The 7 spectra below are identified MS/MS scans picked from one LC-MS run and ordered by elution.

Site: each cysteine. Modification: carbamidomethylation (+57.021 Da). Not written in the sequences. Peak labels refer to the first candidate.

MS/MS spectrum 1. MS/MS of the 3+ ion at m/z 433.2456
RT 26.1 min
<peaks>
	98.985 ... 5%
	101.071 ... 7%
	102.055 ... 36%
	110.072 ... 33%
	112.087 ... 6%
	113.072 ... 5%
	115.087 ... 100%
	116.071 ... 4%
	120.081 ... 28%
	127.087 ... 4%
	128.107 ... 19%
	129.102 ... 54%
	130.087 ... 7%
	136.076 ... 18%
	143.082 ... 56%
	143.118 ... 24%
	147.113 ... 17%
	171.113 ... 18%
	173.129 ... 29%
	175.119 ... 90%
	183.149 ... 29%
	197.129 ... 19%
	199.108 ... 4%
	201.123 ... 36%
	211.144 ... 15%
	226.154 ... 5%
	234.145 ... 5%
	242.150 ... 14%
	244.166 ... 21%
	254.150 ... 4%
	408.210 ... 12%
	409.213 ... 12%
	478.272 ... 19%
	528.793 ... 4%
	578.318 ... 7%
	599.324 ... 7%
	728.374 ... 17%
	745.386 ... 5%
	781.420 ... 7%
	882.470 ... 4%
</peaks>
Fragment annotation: 175.119 is y1, 478.272 is y8++, 528.793 is y9++, 143.082 is b2, 242.150 is b3, 599.324 is y5-NH3, 728.374 is y6-NH3, 115.087 is a2, 102.055 is E immonium, 112.087 is R-NH3 immonium
Proposed sequence: AAVTPIEGIRDR (probable, 90%)
Formula: C55H96N18O18; Precursor error: -0.0 ppm

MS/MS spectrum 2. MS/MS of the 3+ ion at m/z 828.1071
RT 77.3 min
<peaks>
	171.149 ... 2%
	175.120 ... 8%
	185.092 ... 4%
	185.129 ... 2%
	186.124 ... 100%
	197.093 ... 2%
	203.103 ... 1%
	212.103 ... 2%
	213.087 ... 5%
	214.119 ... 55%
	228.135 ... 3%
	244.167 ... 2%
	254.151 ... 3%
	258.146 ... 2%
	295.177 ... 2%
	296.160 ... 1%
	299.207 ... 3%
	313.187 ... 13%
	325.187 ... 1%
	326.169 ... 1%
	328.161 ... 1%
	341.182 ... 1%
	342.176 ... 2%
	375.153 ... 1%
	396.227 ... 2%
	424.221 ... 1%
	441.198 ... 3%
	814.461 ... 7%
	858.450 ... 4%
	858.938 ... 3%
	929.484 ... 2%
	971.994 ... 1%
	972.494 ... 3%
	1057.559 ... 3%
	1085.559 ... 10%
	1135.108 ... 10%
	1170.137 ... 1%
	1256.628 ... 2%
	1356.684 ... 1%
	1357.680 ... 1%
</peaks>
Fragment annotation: 175.120 is y1, 814.461 is y7, 929.484 is y8, 858.450 is y15++, 971.994 is y17++, 1085.559 is y20++, 1135.108 is y21++, 214.119 is b2, 313.187 is b3, 1256.628 is y11-NH3, 197.093 is b2-NH3, 295.177 is b3-H2O, 296.160 is b3-NH3, 186.124 is a2, 185.129 is int AL, 228.135 is int LN, 342.176 is int NIN
Proposed sequence: NVVGGLNLEEALTSRDNINGQLR (probable, 90%)
Formula: C103H176N34O37; Precursor error: +2.4 ppm

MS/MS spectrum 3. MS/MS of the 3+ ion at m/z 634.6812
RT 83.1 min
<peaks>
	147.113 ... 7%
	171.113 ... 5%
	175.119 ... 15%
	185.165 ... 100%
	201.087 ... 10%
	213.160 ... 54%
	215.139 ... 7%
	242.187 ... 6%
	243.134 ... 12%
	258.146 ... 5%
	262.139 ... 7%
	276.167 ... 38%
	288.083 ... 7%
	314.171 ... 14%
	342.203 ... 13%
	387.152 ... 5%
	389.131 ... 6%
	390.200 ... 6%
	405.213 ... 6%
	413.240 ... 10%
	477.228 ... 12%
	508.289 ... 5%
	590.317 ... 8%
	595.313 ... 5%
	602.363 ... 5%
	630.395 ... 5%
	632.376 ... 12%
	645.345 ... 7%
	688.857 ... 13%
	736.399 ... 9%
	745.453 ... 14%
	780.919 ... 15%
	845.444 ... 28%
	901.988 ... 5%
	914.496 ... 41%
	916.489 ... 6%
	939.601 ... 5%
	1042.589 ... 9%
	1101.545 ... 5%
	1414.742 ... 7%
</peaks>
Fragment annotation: 175.119 is y1, 276.167 is y2, 405.213 is y3, 645.345 is y12++, 688.857 is y13++, 780.919 is y15++, 845.444 is y16++, 901.988 is y17++, 213.160 is b2, 342.203 is b3, 413.240 is b4, 916.489 is y8-NH3, 736.399 is y14-H2O++, 185.165 is a2, 171.113 is int GL, 201.087 is int EA, 215.139 is int LT, 243.134 is int LE, 258.146 is int LSG, 314.171 is int LEA
Proposed sequence: VLEALSGLADRLTGTETR (confident, 99%)
Formula: C80H140N24O29; Precursor error: -0.0 ppm

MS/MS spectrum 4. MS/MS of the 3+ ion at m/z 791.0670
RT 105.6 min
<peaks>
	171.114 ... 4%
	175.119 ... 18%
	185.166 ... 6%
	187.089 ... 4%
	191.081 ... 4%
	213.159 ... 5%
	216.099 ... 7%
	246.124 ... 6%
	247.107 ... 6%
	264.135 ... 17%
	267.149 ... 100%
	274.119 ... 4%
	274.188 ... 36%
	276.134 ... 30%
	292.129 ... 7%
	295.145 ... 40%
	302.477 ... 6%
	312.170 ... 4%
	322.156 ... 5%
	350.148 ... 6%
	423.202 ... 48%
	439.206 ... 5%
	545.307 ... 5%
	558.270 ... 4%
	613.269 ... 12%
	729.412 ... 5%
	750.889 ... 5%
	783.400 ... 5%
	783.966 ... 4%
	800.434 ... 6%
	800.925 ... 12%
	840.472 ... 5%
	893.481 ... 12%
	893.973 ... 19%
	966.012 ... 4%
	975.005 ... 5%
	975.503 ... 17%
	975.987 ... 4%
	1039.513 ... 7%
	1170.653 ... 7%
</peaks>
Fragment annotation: 274.188 is y2, 545.307 is y4, 1170.653 is y11, 800.434 is y15++, 893.481 is y16++, 975.005 is y17++, 295.145 is b2, 423.202 is b3, 840.472 is y8-NH3, 267.149 is a2, 171.114 is int LG, 216.099 is int TN, 264.135 is int QY-CO, 276.134 is int FQ, 292.129 is int QY, 322.156 is int YW-CO, 350.148 is int YW
Proposed sequence: FFQYWTNVDAELGAALRDRV (probable, 90%)
Formula: C109H159N29O31; Precursor error: +1.5 ppm

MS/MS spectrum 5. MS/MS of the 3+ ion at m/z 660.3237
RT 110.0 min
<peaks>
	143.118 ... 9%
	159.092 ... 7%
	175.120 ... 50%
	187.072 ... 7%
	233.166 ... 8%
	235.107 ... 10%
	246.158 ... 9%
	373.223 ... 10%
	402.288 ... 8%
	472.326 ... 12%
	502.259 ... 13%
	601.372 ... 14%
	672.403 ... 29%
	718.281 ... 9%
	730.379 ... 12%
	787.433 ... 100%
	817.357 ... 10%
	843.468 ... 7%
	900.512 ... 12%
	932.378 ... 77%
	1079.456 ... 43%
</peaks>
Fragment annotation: 175.120 is y1, 246.158 is y2, 472.326 is y4, 601.372 is y5, 672.403 is y6, 787.433 is y7, 900.512 is y8, 718.281 is b6, 817.357 is b7, 932.378 is b8, 1079.456 is b9, 187.072 is int DA
Proposed sequence: DDRAEMVDFIDAELLAR (confident, 99%)
Formula: C84H135N23O30S; Precursor error: +1.4 ppm

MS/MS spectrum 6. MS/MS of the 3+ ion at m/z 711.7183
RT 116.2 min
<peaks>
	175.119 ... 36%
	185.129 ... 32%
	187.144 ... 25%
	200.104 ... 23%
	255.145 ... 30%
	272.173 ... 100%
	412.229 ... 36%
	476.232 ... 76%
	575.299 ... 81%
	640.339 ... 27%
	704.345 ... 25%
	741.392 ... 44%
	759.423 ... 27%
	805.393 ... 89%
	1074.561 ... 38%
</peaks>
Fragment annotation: 175.119 is y1, 272.173 is y2, 476.232 is y4, 575.299 is y5, 704.345 is y6, 805.393 is y7, 255.145 is y2-NH3, 741.392 is y7-CH4SO, 1074.561 is y10-CH4SO, 185.129 is int AI, 200.104 is int QA
Proposed sequence: VSQAIALAAAVGYLTEVGM(+15.99)PR (probable, 90%)
Formula: C94H157N25O29S; Precursor error: +1.4 ppm

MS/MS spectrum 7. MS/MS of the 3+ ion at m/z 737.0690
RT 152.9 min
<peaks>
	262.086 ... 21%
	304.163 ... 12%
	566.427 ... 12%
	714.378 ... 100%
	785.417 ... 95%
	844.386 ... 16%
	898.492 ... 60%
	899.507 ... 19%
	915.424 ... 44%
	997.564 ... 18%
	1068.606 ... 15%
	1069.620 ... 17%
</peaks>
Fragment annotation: 304.163 is y2, 714.378 is y6, 785.417 is y7, 898.492 is y8, 997.564 is y9, 1068.606 is y10, 262.086 is b2, 844.386 is b8, 915.424 is b9
Proposed sequence: M(+15.99)NPETLAAALLAVLAPIAEER (probable, 90%)
Formula: C97H165N25O31S; Precursor error: +1.3 ppm

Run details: Organism of origin: Microbacterium sp. Sample details: strain: HG3. Digested with trypsin. Instrument | Q Exactive HF.